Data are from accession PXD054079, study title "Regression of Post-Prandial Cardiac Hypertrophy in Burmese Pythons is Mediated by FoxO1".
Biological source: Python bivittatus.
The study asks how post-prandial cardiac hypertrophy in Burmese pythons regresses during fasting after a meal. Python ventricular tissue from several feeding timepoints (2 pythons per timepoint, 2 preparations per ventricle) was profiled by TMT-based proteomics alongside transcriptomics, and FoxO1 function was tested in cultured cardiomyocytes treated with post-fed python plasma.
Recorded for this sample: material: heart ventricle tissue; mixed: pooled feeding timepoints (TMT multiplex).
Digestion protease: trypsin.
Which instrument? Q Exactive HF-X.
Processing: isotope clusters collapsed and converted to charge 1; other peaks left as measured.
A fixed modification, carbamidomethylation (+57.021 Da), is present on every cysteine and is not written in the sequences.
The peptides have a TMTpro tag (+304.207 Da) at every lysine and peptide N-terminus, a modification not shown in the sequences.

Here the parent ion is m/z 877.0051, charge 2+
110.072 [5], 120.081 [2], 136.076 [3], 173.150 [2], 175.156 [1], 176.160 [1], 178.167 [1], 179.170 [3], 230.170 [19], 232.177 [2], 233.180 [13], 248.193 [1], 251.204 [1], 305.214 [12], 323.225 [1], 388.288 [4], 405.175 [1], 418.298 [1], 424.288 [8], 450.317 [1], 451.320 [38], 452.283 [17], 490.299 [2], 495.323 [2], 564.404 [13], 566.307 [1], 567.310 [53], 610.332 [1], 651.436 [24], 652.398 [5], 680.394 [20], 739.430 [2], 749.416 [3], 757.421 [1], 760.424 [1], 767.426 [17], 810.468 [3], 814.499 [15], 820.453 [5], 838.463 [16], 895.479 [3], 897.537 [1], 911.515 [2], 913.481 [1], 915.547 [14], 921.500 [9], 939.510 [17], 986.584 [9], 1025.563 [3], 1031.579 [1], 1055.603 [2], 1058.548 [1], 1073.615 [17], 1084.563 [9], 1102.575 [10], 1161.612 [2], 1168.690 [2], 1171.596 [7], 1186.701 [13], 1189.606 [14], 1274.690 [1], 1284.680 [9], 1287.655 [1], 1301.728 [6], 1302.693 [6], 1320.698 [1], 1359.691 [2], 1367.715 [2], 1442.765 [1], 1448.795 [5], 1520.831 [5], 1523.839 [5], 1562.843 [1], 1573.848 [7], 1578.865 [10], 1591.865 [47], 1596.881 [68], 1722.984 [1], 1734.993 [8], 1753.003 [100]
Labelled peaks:
- y1 +K, 451.32
- y2 +L, 564.40
- y3 +S, 651.44
- y4 +Y, 814.50
- y5 +T, 915.55
- y6 +A, 986.58
- y7 +S, 1073.62
- y8 +I, 1186.70
- y9 +D, 1301.73
- b1 +F, 452.28
- b2 +D, 567.31
- b3 +I, 680.39
- b4 +S, 767.43
- b5 +A, 838.46
- b6 +T, 939.51
- b7 +Y, 1102.58
- b8 +S, 1189.61
- b9 +L, 1302.69
- y5-H2O, 897.54
- y7-H2O, 1055.60
- y8-H2O, 1168.69
- b4-H2O, 749.42
- b5-H2O, 820.45
- b6-H2O, 921.50
- b7-H2O, 1084.56
- b8-H2O, 1171.60
- b9-H2O, 1284.68
- a1, 424.29
- a3, 652.40
- a4, 739.43
- a5, 810.47
- a6, 911.52
- a8, 1161.61
- a9, 1274.69
- precursor, 1753.00
- imm(F), 120.08
- imm(Y), 136.08
- cleaved tag, 305.21
Match: FDISATYSLK
Chance of being right: 0.99
Other possibilities: -
PTMs: only the fixed ones; Calculated monoisotopic mass: 1751.9955 Da; Mass error: +0.1 ppm; Backbone bonds with an ion: 9 of 9; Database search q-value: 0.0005; Order taken from the database: none